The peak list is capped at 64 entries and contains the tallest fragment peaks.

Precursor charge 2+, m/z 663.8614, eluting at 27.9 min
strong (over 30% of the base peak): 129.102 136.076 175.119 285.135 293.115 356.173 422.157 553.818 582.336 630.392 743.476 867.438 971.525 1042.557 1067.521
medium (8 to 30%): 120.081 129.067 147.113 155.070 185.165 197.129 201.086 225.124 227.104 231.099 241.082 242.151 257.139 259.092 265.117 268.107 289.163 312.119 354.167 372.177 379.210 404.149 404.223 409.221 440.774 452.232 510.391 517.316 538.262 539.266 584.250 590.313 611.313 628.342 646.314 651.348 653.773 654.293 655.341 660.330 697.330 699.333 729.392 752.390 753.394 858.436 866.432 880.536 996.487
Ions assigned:
ion	m/z
y1 +R	175.119
y3 +QT	404.223
y4 +I	517.316
y5 +I	630.392
y6 +L	743.476
y7 +H	880.536
y7²⁺	440.774
y9²⁺ +PE	553.818
y10²⁺ +G	582.336
b5	584.250
b6 +L	697.330
prec-NH3²⁺	655.341
immonium Y	136.076
ID: YGPEHLIIQTR [confident, 99%]
Monoisotopic mass: 1325.7092 Da; Precursor mass error: -0.7 ppm; Bonds covered: 8 of 10; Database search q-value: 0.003; Precursor neutral mass: 1325.708 Da

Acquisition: Peptides were produced with trypsin as the protease. Instrument and fragmentation method: LTQ Orbitrap Elite, HCD.